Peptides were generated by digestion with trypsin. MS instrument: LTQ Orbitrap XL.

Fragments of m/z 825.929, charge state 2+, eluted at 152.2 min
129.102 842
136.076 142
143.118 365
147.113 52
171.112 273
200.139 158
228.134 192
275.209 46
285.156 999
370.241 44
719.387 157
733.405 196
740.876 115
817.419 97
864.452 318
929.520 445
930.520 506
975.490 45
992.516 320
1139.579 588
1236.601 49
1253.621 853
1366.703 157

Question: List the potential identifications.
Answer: GLNLNFQMSEELKK 0.99

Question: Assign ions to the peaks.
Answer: y1-H2O+ 129.102 | a2+ 143.118 | y1+ 147.113 | b2+ 171.112 | LN-CO internal 200.139 | LN internal 228.134 | y2+ 275.209 | b3+ 285.156 | y6+ 733.405 | y12++ 740.876 | precursor-NH3++ 817.419 | y7+ 864.452 | y8-NH3+ 975.490 | y8+ 992.516 | y9+ 1139.579 | y10-NH3+ 1236.601 | y10+ 1253.621 | y11+ 1366.703

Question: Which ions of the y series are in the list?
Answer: y1, y2, y6, y7, y8, y9, y10, y11 and y12.

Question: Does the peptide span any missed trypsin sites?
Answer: 1 skipped, after K13.

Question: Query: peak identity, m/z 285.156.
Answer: The ion b3+ gives the peak at m/z 285.156; it corresponds to the first 3 residues (GLN), charge 1+.

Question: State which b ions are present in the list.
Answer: b2 and b3.